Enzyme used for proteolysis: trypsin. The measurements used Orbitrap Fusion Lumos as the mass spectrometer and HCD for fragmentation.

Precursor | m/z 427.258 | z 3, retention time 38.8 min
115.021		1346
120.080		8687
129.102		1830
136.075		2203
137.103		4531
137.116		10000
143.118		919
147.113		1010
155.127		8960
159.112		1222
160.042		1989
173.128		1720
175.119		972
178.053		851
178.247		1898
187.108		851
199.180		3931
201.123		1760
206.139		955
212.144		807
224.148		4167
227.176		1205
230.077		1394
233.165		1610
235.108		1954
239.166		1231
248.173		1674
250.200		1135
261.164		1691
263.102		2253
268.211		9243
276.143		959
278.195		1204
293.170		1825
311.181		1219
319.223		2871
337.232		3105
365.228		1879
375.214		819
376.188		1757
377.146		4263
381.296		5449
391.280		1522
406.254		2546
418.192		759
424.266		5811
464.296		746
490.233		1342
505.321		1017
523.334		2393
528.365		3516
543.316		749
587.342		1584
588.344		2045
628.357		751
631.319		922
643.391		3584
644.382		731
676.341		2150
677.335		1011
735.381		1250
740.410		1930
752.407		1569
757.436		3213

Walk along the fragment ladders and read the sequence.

A precursor at m/z 427.258 with charge 3+ means a neutral mass of 1278.752 Da.

y ions: C-terminus first, starting mass water plus a proton (19.018):
y1 155.127: +136.109 = K(+8.01)
y2 268.211: +113.084 = L/I
y3 381.296: +113.085 = L/I
y4 528.365: +147.069 = F
y5 643.391: +115.026 = D
y6 757.436: +114.045 = N
Remainder from the last y ion to MH+: 522.32 = a gap of unknown composition

b fragments, read from the N-terminus, starting with one proton (1.007):
b ion 224.148: +223.141 = a gap of unknown composition
b ion 337.232: +113.084 = L/I
b ion 424.266: +87.034 = S
b ion 523.334: +99.068 = V
b ion 752.407: +229.073 = a gap that may be D + N (this step gives no order)

Together the steps give {223.141}LSVNDFLLK(+8), with each open stretch written as its mass. Mass does not tell L from I, so L stands for either.

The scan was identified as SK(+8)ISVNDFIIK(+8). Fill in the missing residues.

The gap of 223.141 is SK(+8), calculated 223.141.
Peptide mass: 1278.752 Da (calculated).

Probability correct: 99%
Marked peaks: 137.116 y1-H2O, 268.211 y2, 155.127 y1, 120.080 imm. F, 424.266 b4, 381.296 y3, 377.146 internal-NDF, 224.148 b2, 199.180 internal-II-CO, 643.391 y5, 528.365 y4, 757.436 y6, 337.232 b3, 319.223 b3-H2O, 406.254 b4-H2O, 523.334 b5, 263.102 internal-DF, 235.108 internal-DF-CO, 740.410 y6-NH3, 201.123 internal-IS, 376.188 internal-DFI, 173.128 internal-IS-CO, 752.407 b7, 230.077 internal-ND, 490.233 internal-NDFI, 735.381 b7-NH3, 159.112 internal-SV-CO, 227.176 internal-II, 250.200 y2-H2O, 505.321 b5-H2O, 206.139 b2-H2O, 187.108 internal-SV